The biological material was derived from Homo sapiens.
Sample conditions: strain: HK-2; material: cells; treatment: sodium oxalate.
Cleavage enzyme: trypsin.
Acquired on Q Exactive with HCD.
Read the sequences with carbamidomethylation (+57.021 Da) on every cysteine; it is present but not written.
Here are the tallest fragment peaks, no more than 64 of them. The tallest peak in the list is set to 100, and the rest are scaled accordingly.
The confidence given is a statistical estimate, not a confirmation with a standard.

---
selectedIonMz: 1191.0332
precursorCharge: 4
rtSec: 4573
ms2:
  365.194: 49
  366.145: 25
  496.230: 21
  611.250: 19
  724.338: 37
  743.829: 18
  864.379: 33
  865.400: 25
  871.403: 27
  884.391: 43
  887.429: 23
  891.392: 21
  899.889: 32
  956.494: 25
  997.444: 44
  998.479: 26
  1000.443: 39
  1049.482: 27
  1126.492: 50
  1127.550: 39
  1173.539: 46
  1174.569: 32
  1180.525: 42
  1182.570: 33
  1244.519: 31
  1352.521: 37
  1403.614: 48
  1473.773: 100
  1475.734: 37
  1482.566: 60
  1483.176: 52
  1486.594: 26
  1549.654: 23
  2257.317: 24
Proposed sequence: NHIMDLCIECQANQASATSEECTVAWGVCNHAFHFHCISR [90%]
Modifications: only the fixed ones | Bond coverage: 13 of 39 | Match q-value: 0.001 | From protein: E3 ubiquitin-protein ligase RBX1 (RBX1, P62877) | Position in protein: 47-86 | Organism: Homo sapiens | Neutral mass: 4760.104 Da
Peak assignments:
mz,ion
1126.492,b9
365.194,b3
997.444,b8
884.391,b7
724.338,b6
864.379,b14++
899.889,b15++
1174.569,y9
871.403,y14++
1049.482,y17++
1549.654,y39+++
496.230,b4
611.250,b5